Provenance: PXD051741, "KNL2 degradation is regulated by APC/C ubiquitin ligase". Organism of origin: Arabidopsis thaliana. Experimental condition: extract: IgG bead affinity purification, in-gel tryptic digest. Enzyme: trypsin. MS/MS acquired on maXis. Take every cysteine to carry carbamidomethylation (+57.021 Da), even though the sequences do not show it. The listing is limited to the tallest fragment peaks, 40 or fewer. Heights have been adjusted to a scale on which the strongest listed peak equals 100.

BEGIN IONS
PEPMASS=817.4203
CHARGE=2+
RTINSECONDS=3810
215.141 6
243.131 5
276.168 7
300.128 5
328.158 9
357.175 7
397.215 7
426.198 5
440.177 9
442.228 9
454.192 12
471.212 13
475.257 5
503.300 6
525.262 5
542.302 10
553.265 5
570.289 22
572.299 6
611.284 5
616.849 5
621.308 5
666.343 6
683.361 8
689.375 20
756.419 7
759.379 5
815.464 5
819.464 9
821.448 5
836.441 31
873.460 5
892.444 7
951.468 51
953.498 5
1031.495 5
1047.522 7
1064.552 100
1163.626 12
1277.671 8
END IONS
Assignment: LENNVIDFWNITR 99%
Mods: none
Matched intensity: 74%
Bond coverage: 9 of 12
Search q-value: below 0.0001
Marked peaks:
215.14	a2
243.13	b2
276.17	y2
357.18	b3
442.23	int NVID
454.19	b4-NH3
471.21	b4
475.26	int VIDF
503.30	y4
553.27	b5-NH3
570.29	b5
666.34	b6-NH3
683.36	b6
689.38	y5
836.44	y6
951.47	y7
1047.52	y8-NH3
1064.55	y8
1163.63	y9
1277.67	y10